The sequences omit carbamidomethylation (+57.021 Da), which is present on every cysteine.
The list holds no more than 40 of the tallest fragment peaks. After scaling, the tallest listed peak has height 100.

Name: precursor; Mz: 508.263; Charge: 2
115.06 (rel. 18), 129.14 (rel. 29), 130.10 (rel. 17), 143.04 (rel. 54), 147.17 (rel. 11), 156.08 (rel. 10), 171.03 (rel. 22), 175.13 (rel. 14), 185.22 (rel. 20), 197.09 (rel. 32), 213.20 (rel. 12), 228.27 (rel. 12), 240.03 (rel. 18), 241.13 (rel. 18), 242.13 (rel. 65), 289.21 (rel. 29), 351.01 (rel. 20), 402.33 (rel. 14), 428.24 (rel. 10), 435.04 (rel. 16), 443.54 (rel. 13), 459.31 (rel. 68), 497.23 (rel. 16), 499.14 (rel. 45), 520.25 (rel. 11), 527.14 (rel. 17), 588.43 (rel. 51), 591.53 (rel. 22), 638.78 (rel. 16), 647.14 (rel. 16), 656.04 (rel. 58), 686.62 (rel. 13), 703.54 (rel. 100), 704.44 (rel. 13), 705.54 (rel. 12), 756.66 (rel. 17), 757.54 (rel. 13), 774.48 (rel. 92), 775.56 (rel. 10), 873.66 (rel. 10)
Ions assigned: 703.54 (y7), 774.48 (y8), 459.31 (y5), 242.13 (b3), 143.04 (b2), 588.43 (y6), 499.14 (parent-H2O(2+)), 289.21 (y3), 115.06 (a2), 402.33 (y4), 175.13 (y1), 704.44 (y7 M+1), 775.56 (y8 M+1), 873.66 (y9), 428.24 (b5)
Best hit: AAVADEGLGGR
Confidence: almost certain, 99%
Lower-ranked matches: n/a
Chemical formula: C41H70N14O16
Explained intensity: 56%
From protein: Alpha-2-macroglobulin family protein (KEC54_08140, A0AAX3WL24)
Position in protein: 590-600
Stretches of unproven order: none

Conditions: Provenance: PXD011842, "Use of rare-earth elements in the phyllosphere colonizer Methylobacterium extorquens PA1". Material from Methylorubrum extorquens PA1 was analysed. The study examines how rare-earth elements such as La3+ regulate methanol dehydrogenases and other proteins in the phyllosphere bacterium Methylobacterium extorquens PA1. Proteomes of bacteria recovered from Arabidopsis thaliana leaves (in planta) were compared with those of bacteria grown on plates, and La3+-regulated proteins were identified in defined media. Sample conditions: strain: PA1; material: bacterial cells. The digest was prepared with trypsin. Spectra were recorded on Orbitrap Fusion using HCD fragmentation. Fragments were measured at unit resolution, so match them within 0.5 m/z.